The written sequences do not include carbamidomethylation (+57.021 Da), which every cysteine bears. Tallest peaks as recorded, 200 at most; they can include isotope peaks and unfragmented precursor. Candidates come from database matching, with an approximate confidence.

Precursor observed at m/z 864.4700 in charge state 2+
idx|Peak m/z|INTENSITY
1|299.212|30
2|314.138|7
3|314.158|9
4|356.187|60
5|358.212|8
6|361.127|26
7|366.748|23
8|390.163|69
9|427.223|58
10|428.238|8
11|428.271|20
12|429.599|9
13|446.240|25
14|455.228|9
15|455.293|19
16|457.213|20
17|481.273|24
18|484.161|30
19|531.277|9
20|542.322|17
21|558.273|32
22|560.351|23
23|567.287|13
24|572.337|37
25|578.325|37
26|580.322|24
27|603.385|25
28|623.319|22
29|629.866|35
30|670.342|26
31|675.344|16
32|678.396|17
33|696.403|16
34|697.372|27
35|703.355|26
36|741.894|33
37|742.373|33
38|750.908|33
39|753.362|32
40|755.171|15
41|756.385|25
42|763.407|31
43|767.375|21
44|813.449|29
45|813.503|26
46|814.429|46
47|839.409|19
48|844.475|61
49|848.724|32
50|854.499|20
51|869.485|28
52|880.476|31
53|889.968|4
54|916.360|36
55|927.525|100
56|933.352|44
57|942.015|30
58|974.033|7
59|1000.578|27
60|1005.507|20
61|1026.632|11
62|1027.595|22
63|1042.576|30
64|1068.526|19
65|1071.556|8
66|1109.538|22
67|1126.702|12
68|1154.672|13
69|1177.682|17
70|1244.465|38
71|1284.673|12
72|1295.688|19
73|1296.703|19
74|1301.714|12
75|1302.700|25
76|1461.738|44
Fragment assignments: 356.187 b3, 427.223 b4, 446.240 internal-AFQV, 572.337 y4, 750.908 y12^2+, 814.429 y6, 927.525 y7, 1042.576 b9, 1284.673 y10-NH3, 1301.714 y10
Sequence: NLQAFQVLQNLFHR [99%]
Chemical formula: C79H122N24O20 | Calculated monoisotopic mass: 1726.9267 Da | Error: -0.7 ppm | Explained intensity: 21% | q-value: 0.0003 | Order not fixed by the main ion series: N1-L2, F5-V7, L11-R14

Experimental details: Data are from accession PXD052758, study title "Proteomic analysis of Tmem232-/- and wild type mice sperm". Sample from Mus musculus. Experimental condition: material: sperm from caudal epididymis; time: 8 weeks old; multiplexed genotypes: Tmem232 knockout and wild type. Proteolytic enzyme: trypsin. Spectrometer: timsTOF Pro. The software merged each recognised isotope cluster into one peak at charge 1.